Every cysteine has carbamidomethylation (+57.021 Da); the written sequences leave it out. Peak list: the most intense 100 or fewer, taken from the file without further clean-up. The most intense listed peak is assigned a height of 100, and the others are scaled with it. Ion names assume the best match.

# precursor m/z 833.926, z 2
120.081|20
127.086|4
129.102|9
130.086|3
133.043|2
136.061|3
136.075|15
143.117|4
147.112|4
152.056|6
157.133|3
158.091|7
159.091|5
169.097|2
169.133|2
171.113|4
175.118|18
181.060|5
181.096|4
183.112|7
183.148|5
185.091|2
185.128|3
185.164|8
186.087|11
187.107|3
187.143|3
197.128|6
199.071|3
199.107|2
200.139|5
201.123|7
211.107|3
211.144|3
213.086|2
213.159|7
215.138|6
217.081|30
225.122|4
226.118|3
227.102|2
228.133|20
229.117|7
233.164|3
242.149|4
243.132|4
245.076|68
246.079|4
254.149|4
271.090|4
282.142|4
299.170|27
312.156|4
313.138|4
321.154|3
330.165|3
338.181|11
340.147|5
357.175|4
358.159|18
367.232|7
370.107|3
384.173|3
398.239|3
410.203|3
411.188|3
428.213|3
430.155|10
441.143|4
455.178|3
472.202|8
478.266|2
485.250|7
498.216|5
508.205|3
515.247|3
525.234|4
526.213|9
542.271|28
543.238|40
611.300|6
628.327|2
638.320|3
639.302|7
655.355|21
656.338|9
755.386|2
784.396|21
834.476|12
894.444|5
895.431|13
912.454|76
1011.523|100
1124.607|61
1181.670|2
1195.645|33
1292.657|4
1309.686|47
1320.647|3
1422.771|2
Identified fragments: 175.118: y1 | 338.181: y2 | 485.250: y3 | 542.271: y4 | 655.355: y5 | 784.396: y6 | 912.454: y7 | 1011.523: y8 | 1124.607: y9 | 1195.645: y10 | 1309.686: y11 | 1422.771: y12 | 245.076: b2 | 358.159: b3 | 472.202: b4 | 543.238: b5 | 755.386: b7 | 158.091: y1-NH3 | 321.154: y2-NH3 | 894.444: y7-H2O | 895.431: y7-NH3 | 1292.657: y11-NH3 | 340.147: b3-H2O | 455.178: b4-NH3 | 525.234: b5-H2O | 526.213: b5-NH3 | 639.302: b6-NH3 | 217.081: a2 | 330.165: a3 | 515.247: a5 | 143.117: internal-LG-CO | 157.133: internal-AL-CO | 171.113: internal-LG | 185.128: internal-AL | 185.164: internal-LV-CO | 186.087: internal-NA | 200.139: internal-IN-CO | 213.159: internal-LV | 215.138: internal-EI-CO | 225.122: internal-EI-H2O | 228.133: internal-IN | 243.132: internal-EI | 299.170: internal-INA | 357.175: internal-EIN | 398.239: internal-NALV | 428.213: internal-EINA | 120.081: imm. F | 136.075: imm. Y | 246.079: b2+i
ID: DEINALVQELGFYR
Conf.: high, 99%
Also possible: none found
Modifications: none
Bond coverage: 12 of 13
Source protein: Selenoprotein M (Selenom, Q8VHC3)

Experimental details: Material from Mus musculus was analysed. Conditions of this sample: strain: NOD; material: pancreatic islets. Protease: trypsin. The measurements were made on timsTOF. Where isotope peaks gave a fragment's charge, it was converted to its singly charged m/z.